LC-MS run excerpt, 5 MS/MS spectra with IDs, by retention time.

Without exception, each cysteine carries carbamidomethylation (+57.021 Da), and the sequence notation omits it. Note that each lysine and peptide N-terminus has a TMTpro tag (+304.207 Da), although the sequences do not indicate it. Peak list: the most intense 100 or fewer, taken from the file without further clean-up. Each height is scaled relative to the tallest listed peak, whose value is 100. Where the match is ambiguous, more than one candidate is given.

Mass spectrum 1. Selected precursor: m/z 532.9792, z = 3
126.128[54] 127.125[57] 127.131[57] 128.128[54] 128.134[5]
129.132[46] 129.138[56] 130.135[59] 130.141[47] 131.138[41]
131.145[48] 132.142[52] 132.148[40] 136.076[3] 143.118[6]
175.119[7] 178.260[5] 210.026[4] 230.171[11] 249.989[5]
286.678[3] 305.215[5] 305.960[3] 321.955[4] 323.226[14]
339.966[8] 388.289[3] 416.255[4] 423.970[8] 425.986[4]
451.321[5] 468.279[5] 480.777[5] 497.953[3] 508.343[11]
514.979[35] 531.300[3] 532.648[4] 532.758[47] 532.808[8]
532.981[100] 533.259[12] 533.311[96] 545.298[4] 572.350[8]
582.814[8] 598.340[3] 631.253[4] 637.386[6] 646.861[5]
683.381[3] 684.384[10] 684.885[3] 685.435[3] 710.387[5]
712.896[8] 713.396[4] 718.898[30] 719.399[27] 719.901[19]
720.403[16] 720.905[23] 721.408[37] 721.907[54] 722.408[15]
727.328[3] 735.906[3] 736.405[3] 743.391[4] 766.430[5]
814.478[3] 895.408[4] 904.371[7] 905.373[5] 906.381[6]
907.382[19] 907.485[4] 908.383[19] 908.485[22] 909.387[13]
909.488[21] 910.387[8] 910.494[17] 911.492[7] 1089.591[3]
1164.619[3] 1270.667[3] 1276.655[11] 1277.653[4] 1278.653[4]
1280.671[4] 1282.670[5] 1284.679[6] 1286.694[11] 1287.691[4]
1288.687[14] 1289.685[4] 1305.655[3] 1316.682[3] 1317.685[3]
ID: RQLEEEGK (90%)
Labelled peaks: 451.321 [y1+], 508.343 [y2+], 637.386 [y3+], 766.430 [y4+], 416.255 [b4++], 480.777 [b5++], 1089.591 [b6+], 545.298 [b6++], 572.350 [b2-NH3+], 286.678 [b2-NH3++], 685.435 [b3-NH3+], 814.478 [b4-NH3+], 532.981 [precursor+++], 305.215 [whole tag], 126.128 [tag reporter], 127.125 [tag reporter], 127.131 [tag reporter], 128.128 [tag reporter], 128.134 [tag reporter], 129.132 [tag reporter], 129.138 [tag reporter], 130.135 [tag reporter], 130.141 [tag reporter], 131.138 [tag reporter], 131.145 [tag reporter], 132.142 [tag reporter], 132.148 [tag reporter], 533.311 [precursor+++ isotope]

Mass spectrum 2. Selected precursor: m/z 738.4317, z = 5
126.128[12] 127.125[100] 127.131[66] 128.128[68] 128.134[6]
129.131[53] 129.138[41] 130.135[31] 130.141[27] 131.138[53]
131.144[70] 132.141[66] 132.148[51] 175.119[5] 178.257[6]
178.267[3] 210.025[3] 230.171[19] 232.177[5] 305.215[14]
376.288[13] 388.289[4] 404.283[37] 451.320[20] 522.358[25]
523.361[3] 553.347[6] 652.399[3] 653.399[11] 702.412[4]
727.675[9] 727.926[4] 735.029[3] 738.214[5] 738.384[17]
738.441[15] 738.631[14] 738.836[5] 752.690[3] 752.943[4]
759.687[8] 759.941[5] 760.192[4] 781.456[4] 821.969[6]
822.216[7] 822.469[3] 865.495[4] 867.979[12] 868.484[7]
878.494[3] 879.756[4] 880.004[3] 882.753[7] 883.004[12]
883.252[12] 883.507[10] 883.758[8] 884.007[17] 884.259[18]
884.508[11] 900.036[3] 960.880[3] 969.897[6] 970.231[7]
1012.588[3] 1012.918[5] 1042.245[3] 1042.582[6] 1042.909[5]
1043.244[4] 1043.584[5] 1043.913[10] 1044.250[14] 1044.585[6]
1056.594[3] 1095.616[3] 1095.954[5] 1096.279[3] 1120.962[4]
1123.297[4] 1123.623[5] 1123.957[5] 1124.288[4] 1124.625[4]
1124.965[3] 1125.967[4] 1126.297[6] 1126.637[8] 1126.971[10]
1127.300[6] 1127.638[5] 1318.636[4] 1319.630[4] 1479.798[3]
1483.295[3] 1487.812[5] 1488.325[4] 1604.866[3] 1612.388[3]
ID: VPGKDTVTKDNGIRPSSLEQMAK (90%)
Labelled peaks: 451.320 [y1+], 522.358 [y2+], 653.399 [y3+], 781.456 [y4+], 867.979 [y13++], 1095.616 [y22+++], 404.283 [b1+], 553.347 [b5++], 969.897 [b19+++], 1012.588 [b20+++], 376.288 [a1+], 735.029 [precursor-NH3^5], 702.412 [internal PGKD], 305.215 [whole tag], 126.128 [tag reporter], 127.125 [tag reporter], 127.131 [tag reporter], 128.128 [tag reporter], 128.134 [tag reporter], 129.131 [tag reporter], 129.138 [tag reporter], 130.135 [tag reporter], 130.141 [tag reporter], 131.138 [tag reporter], 131.144 [tag reporter], 132.141 [tag reporter], 132.148 [tag reporter], 523.361 [y2+ isotope], 868.484 [y13++ isotope], 970.231 [b19+++ isotope], 1012.918 [b20+++ isotope], 1095.954 [y22+++ isotope], 1096.279 [y22+++ 2nd isotope]

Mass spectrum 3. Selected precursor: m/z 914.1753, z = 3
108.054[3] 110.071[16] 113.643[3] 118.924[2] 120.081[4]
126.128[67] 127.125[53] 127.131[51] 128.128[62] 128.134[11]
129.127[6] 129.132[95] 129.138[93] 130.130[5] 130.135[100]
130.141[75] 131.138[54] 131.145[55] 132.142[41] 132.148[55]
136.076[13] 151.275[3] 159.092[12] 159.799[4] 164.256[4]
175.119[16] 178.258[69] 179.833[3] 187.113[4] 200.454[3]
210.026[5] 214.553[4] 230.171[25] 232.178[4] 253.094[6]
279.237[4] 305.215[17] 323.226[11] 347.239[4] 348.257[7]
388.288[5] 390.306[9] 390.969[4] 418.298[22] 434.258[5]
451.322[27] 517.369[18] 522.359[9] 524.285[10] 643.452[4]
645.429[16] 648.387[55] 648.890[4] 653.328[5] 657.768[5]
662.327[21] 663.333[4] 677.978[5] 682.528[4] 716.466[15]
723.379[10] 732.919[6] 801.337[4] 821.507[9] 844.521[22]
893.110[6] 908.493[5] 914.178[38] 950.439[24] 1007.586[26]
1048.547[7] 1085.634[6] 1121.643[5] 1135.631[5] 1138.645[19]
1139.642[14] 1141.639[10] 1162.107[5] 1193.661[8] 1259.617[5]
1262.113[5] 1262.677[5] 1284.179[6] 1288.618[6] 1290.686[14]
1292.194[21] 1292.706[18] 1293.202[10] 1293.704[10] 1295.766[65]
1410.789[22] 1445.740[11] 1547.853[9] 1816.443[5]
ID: LVQAQYWHDPIKESVYR (99%)
Labelled peaks: 175.119 [y1+], 524.285 [y4+], 653.328 [y5+], 1085.634 [y6+], 1295.766 [y8+], 648.387 [y8++], 1410.789 [y9+], 1547.853 [y10+], 1048.547 [y14++], 1162.107 [y16++], 418.298 [b1+], 517.369 [b2+], 645.429 [b3+], 716.466 [b4+], 844.521 [b5+], 1007.586 [b6+], 1193.661 [b7+], 1445.740 [b9+], 723.379 [b9++], 390.306 [a1+], 908.493 [precursor-NH3+++], 914.178 [precursor+++], 253.094 [internal HD], 110.071 [Imm-H], 136.076 [Imm-Y], 159.092 [Imm-W], 305.215 [whole tag], 126.128 [tag reporter], 127.125 [tag reporter], 127.131 [tag reporter], 128.128 [tag reporter], 128.134 [tag reporter], 129.127 [tag reporter], 129.132 [tag reporter], 129.138 [tag reporter], 130.130 [tag reporter], 130.135 [tag reporter], 130.141 [tag reporter], 131.138 [tag reporter], 131.145 [tag reporter], 132.142 [tag reporter], 132.148 [tag reporter], 648.890 [y8++ isotope]

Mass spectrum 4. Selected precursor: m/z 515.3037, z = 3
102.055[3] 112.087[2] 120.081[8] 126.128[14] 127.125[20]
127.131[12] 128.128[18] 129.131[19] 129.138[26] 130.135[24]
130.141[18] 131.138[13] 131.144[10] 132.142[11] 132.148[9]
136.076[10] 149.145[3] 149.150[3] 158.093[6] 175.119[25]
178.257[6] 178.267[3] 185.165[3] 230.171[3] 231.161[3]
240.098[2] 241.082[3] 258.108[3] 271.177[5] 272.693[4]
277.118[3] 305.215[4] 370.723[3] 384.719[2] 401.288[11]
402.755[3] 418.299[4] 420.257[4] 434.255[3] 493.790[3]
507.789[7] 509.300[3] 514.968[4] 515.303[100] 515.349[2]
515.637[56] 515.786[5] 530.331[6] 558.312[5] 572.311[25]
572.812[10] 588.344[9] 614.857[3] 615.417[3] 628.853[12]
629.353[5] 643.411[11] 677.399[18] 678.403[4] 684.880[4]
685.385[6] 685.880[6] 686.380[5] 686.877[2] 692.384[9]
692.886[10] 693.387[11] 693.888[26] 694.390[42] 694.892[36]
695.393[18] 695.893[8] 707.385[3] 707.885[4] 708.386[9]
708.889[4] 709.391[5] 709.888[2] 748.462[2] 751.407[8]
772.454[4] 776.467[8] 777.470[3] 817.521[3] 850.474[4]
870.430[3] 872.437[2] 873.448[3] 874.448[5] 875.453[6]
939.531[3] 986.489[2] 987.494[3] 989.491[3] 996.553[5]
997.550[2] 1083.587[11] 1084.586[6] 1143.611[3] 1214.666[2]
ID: RSGYVFELLR (99%)
Labelled peaks: 175.119 [y1+], 401.288 [y3+], 530.331 [y4+], 677.399 [y5+], 776.467 [y6+], 939.531 [y7+], 996.553 [y8+], 1083.587 [y9+], 231.161 [b1++], 384.719 [b4++], 434.255 [b5++], 507.789 [b6++], 1143.611 [b7+], 572.311 [b7++], 628.853 [b8++], 158.093 [y1-NH3+], 271.177 [y2-NH3+], 588.344 [b3-NH3+], 751.407 [b4-NH3+], 850.474 [b5-NH3+], 509.300 [precursor-H2O+++], 515.303 [precursor+++], 772.454 [precursor++], 277.118 [internal FE], 102.055 [Imm-E], 112.087 [Imm-R-NH3], 120.081 [Imm-F], 136.076 [Imm-Y], 305.215 [whole tag], 126.128 [tag reporter], 127.125 [tag reporter], 127.131 [tag reporter], 128.128 [tag reporter], 129.131 [tag reporter], 129.138 [tag reporter], 130.135 [tag reporter], 130.141 [tag reporter], 131.138 [tag reporter], 131.144 [tag reporter], 132.142 [tag reporter], 132.148 [tag reporter], 515.637 [precursor+++ isotope], 572.812 [b7++ isotope], 629.353 [b8++ isotope], 678.403 [y5+ isotope], 777.470 [y6+ isotope], 997.550 [y8+ isotope], 1084.586 [y9+ isotope]

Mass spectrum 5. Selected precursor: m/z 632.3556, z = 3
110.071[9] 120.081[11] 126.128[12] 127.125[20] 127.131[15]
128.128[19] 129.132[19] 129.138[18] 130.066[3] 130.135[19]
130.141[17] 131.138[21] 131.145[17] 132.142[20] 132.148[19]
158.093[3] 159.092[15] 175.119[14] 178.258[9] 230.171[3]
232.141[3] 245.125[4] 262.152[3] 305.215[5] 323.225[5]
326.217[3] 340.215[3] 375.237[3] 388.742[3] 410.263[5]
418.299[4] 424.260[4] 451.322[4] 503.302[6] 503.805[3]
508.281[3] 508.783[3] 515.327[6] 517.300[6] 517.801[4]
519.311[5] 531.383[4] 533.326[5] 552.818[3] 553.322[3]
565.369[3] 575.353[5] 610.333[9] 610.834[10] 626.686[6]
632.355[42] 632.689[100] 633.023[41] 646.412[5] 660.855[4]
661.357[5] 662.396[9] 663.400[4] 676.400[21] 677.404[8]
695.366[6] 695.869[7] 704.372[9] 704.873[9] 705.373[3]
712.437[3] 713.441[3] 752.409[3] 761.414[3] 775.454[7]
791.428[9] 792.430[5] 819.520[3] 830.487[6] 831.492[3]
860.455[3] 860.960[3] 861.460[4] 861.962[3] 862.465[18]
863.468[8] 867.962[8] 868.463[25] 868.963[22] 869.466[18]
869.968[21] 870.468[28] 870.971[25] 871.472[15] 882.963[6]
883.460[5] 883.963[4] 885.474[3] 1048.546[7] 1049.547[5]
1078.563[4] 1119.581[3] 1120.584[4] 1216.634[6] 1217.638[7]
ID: RAFPAWADTSILSR (99%)
Labelled peaks: 175.119 [y1+], 262.152 [y2+], 375.237 [y3+], 575.353 [y5+], 676.400 [y6+], 791.428 [y7+], 862.465 [y8+], 1048.546 [y9+], 1119.581 [y10+], 1216.634 [y11+], 340.215 [b3++], 388.742 [b4++], 424.260 [b5++], 517.300 [b6++], 552.818 [b7++], 610.333 [b8++], 660.855 [b9++], 704.372 [b10++], 158.093 [y1-NH3+], 245.125 [y2-NH3+], 515.327 [b2-NH3+], 662.396 [b3-NH3+], 830.487 [b5-NH3+], 695.366 [b10-H2O++], 626.686 [precursor-NH3+++], 632.355 [precursor+++], 120.081 [Imm-F], 159.092 [Imm-W], 305.215 [whole tag], 126.128 [tag reporter], 127.125 [tag reporter], 127.131 [tag reporter], 128.128 [tag reporter], 129.132 [tag reporter], 129.138 [tag reporter], 130.135 [tag reporter], 130.141 [tag reporter], 131.138 [tag reporter], 131.145 [tag reporter], 132.142 [tag reporter], 132.148 [tag reporter], 517.801 [b6++ isotope], 553.322 [b7++ isotope], 610.834 [b8++ isotope], 661.357 [b9++ isotope], 663.400 [b3-NH3+ isotope], 677.404 [y6+ isotope], 695.869 [b10-H2O++ isotope], 704.873 [b10++ isotope], 705.373 [b10++ 2nd isotope], 792.430 [y7+ isotope], 831.492 [b5-NH3+ isotope], 863.468 [y8+ isotope], 1049.547 [y9+ isotope], 1120.584 [y10+ isotope], 1217.638 [y11+ isotope]

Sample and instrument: Organism: Mus musculus. Proteolysis: trypsin. Instrument used: Orbitrap Fusion Lumos. Fragmentation used: HCD.